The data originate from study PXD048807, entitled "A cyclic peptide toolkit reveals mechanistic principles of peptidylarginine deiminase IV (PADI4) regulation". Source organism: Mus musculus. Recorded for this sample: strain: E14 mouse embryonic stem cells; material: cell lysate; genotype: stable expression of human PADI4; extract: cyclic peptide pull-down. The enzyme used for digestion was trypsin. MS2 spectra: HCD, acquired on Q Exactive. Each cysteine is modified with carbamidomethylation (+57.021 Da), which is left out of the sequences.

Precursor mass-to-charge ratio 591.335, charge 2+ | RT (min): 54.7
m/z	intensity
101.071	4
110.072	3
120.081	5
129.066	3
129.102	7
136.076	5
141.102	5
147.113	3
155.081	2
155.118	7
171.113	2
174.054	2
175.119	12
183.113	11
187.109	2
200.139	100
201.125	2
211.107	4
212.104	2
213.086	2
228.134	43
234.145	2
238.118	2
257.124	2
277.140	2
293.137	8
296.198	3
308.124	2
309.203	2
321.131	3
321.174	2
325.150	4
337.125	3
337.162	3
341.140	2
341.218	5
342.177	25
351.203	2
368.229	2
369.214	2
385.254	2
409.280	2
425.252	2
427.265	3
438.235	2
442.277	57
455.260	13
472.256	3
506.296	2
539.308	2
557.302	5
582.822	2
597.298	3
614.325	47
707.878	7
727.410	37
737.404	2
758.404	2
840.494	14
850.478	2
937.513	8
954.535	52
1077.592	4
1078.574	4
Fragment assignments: 175.119 = y1, 385.254 = y3, 442.277 = y4, 557.302 = y5, 614.325 = y6, 727.410 = y7, 840.494 = y8, 954.535 = y9, 228.134 = b2, 342.177 = b3, 455.260 = b4, 368.229 = y3-NH3, 425.252 = y4-NH3, 597.298 = y6-NH3, 937.513 = y9-NH3, 211.107 = b2-NH3, 325.150 = b3-NH3, 438.235 = b4-NH3, 200.139 = a2, 427.265 = a4, 582.822 = parent-NH3++, 155.081 = int GP, 171.113 = int LG, 341.218 = int INL
Match: NINLLGDGPLR, 99%
Chemical formula: C51H88N16O16; Calculated mass: 1180.6564 Da; Explained intensity: 77%; Protein match: Proline-, glutamic acid- and leucine-rich protein 1 (Pelp1, Q9DBD5); Protein positions: 356-366; Neutral mass: 1180.655 Da; Residues the ladder does not order: N1-I2, P9-L10